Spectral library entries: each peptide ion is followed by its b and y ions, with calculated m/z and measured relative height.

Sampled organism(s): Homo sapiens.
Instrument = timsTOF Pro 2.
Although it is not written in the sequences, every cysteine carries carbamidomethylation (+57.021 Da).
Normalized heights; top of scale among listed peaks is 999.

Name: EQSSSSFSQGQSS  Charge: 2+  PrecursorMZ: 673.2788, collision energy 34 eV
258.108 325 b2
321.140 487 y3
345.140 553 b3
378.162 355 y4
506.221 279 y5
519.205 208 b5
593.253 705 y6
606.237 999 b6
740.321 142 y7
753.305 137 b7
827.353 279 y8
840.337 208 b8
968.396 857 b9
1001.417 264 y10
1025.417 320 b10
1088.449 117 y11
1153.476 223 b11

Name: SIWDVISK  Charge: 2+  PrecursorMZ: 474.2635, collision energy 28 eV
234.145 410 y2
347.229 594 y3
446.297 421 y4
502.230 331 b4
561.324 583 y5
601.298 216 b5
747.404 999 y6

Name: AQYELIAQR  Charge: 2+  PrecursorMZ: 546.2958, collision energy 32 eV
200.103 12 b2
303.178 30 y2
363.166 44 b3
374.215 153 y3
487.299 257 y4
492.209 42 b4
600.383 412 y5
605.293 43 b5
718.377 11 b6
729.425 394 y6
789.414 3 b7
892.489 999 y7
917.473 3 b8
1020.547 19 y8

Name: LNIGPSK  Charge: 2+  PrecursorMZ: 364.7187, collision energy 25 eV
228.134 427 b2
234.145 202 y2
331.198 594 y3
341.218 304 b3
388.219 907 y4
501.303 999 y5
615.346 761 y6